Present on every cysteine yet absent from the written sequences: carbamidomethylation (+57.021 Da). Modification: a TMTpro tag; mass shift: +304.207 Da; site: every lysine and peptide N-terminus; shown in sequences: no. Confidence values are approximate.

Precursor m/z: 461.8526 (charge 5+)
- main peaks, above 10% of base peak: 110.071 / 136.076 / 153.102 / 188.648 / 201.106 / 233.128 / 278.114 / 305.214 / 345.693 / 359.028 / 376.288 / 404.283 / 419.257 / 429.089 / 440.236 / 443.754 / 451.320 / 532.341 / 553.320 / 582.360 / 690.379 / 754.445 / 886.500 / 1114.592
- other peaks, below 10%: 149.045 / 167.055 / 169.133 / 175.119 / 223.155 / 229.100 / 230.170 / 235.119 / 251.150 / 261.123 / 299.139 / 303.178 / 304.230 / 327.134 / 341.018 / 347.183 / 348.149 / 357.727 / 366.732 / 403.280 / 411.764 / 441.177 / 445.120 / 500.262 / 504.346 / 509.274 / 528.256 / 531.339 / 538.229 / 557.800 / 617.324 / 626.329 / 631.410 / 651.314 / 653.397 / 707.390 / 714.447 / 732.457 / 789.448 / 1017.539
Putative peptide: VPYYNIHPMPVHLHQR
Confidence in the match: 99%
Could also be: none close
Monoisotopic mass: 2304.2275 Da
Backbone bonds with an ion: 11 of 15
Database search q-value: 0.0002
Protein match: GDH/6PGL endoplasmic bifunctional protein (H6pd, Q8CFX1)
Protein positions: 644-659
Residues whose order the peaks leave open: P2-I6
Assignments: 175.12 -> y1, 303.18 -> y2, 440.24 -> y3, 553.32 -> y4, 690.38 -> y5, 345.69 -> y5²⁺, 789.45 -> y6, 886.50 -> y7, 443.75 -> y7²⁺, 1017.54 -> y8, 509.27 -> y8²⁺, 1114.59 -> y9, 557.80 -> y9²⁺, 626.33 -> y10²⁺, 404.28 -> b1, 376.29 -> a1, 201.11 -> PM-CO internal, 223.16 -> IH-CO internal, 229.10 -> PM internal, 233.13 -> PY-CO internal, 235.12 -> HP internal, 251.15 -> IH internal, 261.12 -> PY internal, 278.11 -> YN internal, 299.14 -> YY-CO internal, 327.13 -> YY internal, 441.18 -> YYN internal, 528.26 -> YNIH internal, 538.23 -> PYYN internal, 651.31 -> PYYNI internal, 110.07 -> imm. H, 136.08 -> imm. Y, 305.21 -> whole tag

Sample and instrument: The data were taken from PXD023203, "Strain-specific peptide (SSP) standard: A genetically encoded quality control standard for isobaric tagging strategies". The sample was sourced from Mus musculus. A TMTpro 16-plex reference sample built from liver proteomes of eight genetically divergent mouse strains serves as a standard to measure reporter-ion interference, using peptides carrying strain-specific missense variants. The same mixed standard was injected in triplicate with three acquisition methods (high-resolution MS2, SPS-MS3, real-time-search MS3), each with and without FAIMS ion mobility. Experimental condition: material: liver; mixed channels: liver from 8 mouse strains (129S1/SvImJ, A/J, C57BL/6J, CAST/EiJ, NOD/ShiLtJ, NZO/HlLtJ, PWK/PhJ, WSB/EiJ). The proteins were cleaved with trypsin. The measurements used Orbitrap Eclipse as the mass spectrometer and HCD for fragmentation.